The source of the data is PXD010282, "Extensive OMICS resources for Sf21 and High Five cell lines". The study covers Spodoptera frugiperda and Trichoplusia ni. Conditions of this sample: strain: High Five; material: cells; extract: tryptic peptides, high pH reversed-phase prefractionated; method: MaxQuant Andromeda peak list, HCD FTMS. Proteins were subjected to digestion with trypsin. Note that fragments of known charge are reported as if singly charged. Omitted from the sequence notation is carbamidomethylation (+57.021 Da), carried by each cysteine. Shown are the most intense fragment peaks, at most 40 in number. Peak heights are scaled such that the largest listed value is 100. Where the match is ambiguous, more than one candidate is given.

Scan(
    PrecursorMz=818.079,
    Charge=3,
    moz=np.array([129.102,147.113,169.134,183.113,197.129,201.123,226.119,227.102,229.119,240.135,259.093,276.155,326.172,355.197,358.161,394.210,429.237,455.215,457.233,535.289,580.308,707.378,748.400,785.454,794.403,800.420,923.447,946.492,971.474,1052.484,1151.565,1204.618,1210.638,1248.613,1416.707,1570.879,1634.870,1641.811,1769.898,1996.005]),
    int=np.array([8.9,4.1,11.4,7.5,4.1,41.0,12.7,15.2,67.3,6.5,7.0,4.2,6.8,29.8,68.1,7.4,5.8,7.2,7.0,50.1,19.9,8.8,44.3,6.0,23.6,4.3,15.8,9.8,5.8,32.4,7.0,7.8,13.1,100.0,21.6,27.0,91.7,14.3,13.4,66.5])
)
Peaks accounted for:
y1-18: 129.102
y1: 147.113
internal VP-28: 169.134
internal VP: 197.129
a2: 201.123
internal PQ: 226.119
internal PE: 227.102
b2: 229.119
internal EE: 259.093
internal EVP: 326.172
internal PEK: 355.197
b3: 358.161
internal PQPA: 394.210
a4: 429.237
internal EEVP: 455.215
b4: 457.233
y5: 535.289
internal PEKPQ: 580.308
y7: 707.378
y8: 794.403
y9: 923.447
y10: 1052.484
y11: 1151.565
b11: 1204.618
y12: 1248.613
y14: 1416.707
y16: 1641.811
y17: 1769.898
y19: 1996.005
Proposed peptides: {"VEEVPEKPQPAPVEESTAPSGFK": "high, 99%"}
Formula: C109H170N26O38; Monoisotopic mass: 2451.2169 Da; Intensity explained: 76%; Organism: Trichoplusia ni; Measured neutral mass: 2451.215 Da